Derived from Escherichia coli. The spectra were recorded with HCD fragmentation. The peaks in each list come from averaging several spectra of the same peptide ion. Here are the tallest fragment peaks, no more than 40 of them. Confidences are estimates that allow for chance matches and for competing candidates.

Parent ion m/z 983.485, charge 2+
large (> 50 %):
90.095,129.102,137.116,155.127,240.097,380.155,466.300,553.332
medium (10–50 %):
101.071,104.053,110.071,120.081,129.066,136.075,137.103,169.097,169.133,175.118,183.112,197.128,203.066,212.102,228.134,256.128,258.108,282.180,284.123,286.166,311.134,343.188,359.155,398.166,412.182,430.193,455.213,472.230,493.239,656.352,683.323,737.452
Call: QQASLEEQNNDALSPAIR(-18.01)
Confidence: 60%
Lower-ranked matches: other, probability 40%
What each peak is:
a1 101.071
b2-NH3 240.097
b3-NH3 311.134
b4-NH3 398.166